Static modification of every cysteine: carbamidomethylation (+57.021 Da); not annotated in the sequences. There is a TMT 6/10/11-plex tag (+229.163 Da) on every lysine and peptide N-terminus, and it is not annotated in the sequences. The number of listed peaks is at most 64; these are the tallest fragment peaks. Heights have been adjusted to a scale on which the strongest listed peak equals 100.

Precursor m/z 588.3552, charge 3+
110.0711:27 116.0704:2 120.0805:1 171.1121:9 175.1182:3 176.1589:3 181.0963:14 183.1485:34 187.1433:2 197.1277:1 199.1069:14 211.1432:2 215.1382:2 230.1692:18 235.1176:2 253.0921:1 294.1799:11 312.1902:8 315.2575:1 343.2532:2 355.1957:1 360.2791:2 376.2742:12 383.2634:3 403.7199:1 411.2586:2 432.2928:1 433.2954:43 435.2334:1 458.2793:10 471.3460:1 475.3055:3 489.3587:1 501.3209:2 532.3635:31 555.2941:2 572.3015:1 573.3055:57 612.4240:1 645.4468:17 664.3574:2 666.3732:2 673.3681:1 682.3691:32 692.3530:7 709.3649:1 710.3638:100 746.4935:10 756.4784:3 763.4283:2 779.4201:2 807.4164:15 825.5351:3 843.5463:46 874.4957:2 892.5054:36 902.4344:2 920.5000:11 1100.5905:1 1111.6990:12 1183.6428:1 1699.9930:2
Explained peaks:
| m/z | ion |
|---|---|
| 376.2742 | y1+ +K |
| 433.2954 | y2+ +G |
| 532.3635 | y3+ +V |
| 645.4468 | y4+ +L |
| 746.4935 | y5+ +T |
| 843.5463 | y6+ +P |
| 343.2532 | b1+ +L |
| 458.2793 | b2+ +D |
| 573.3055 | b3+ +D |
| 710.3638 | b4+ +H |
| 807.4164 | b5+ +P |
| 920.5000 | b6+ +I |
| 825.5351 | y6-H2O+ |
| 555.2941 | b3-H2O+ |
| 692.3530 | b4-H2O+ |
| 1100.5905 | b8-H2O+ |
| 315.2575 | a1+ |
| 682.3691 | a4+ |
| 779.4201 | a5+ |
| 892.5054 | a6+ |
| 171.1121 | internal PT-CO |
| 181.0963 | internal PT-H2O |
| 183.1485 | internal PI-CO |
| 187.1433 | internal TL-CO |
| 197.1277 | internal TL-H2O |
| 199.1069 | internal PT |
| 211.1432 | internal PI |
| 215.1382 | internal TL |
| 235.1176 | internal HP |
| 253.0921 | internal DH |
| 294.1799 | internal IPT-H2O |
| 312.1902 | internal IPT |
| 411.2586 | internal PTLV |
| 110.0711 | immonium H |
| 230.1692 | tag ion |
Top candidate: LDDHPIPTLVGK
Conf.: 99%
PTMs: only the fixed ones; Molecular formula: C75[13C]8H137N17[15N]2O22; Calculated monoisotopic mass: 1762.0395 Da; Mass error: +2.4 ppm; Matched intensity: 91%; Protein match: Dynein heavy chain 7, axonemal (NEMVEDRAFT_v1g235331, A7SE81); Protein's organism: Nematostella vectensis; Measured neutral mass: 1762.044 Da; Order not fixed by the main ion series: none

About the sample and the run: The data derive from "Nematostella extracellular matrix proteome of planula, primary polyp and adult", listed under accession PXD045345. Sample: Nematostella vectensis. The sample: material: decellularized mesoglea (extracellular matrix). Protein digestion was performed with trypsin. MS/MS acquired on Q Exactive.